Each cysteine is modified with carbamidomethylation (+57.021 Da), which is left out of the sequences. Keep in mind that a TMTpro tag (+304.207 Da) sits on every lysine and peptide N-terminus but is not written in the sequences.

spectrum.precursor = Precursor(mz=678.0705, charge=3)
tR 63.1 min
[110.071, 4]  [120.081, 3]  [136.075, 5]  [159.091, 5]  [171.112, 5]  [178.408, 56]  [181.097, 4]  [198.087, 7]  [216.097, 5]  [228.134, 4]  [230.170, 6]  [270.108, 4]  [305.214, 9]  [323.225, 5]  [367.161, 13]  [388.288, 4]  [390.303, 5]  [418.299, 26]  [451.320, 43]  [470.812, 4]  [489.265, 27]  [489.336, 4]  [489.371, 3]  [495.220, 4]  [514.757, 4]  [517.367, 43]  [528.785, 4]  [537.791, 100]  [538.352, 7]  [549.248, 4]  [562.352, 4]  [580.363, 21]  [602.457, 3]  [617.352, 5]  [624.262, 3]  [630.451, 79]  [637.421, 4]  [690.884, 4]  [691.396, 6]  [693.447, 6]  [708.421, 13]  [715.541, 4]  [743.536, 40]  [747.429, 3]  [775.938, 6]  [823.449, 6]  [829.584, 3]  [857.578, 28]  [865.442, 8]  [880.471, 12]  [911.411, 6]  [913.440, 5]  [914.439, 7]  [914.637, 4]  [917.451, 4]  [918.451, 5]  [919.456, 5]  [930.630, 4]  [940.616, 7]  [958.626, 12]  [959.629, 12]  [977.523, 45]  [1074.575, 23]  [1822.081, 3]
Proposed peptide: LVLINTPPGDQEK
How sure: 99%
Mods: only the fixed ones
Calculated mass: 2031.1861 Da
Precursor mass error: +1.7 ppm
Bond coverage: 12 of 12
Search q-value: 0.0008
Protein match: Putative hydroxypyruvate isomerase (HYI, Q5T013)
Measured neutral mass: 2031.190 Da
Residues the ladder does not order: none
Peaks accounted for: y7(2+) at 537.791 | b3 at 630.451 | y6 at 977.523 | b2 at 517.367 | y1 at 451.320 | b4 at 743.536 | b5 at 857.578 | y6(2+) at 489.265 | b1 at 418.299 | y7 at 1074.575 | y2 at 580.363 | y3 at 708.421 | internal-PPGD at 367.161 | y5 at 880.471 | b6 isotope at 959.629 | b6 at 958.626 | cleaved tag at 305.214 | b6-18 at 940.616 | internal-NT-18 at 198.087 | y3-17 at 691.396 | y4 at 823.449 | internal-NT at 216.097 | a1 at 390.303 | internal-IN at 228.134 | a6 at 930.630 | internal-PGD at 270.108 | y7-18(2+) at 528.785 | internal-PPGDQ at 495.220 | y2-18 at 562.352 | a4 at 715.541 | a3 at 602.457 | a5 at 829.584 | a2 at 489.371 | internal-PPGDQE at 624.262

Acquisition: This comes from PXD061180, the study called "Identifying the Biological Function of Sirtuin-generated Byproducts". Sample from Homo sapiens. Conditions of this sample: strain: HCT116; material: cell lysate; extract: soluble fraction after 48-58 °C heat gradient; multiplexed treatments: water control, O-acetyl-ADP-ribose, ADP-ribose, nicotinamide, NAD, AMP (1 mM each). Proteins were subjected to digestion with trypsin. Mass spectrometer Orbitrap Fusion Lumos, fragmentation HCD.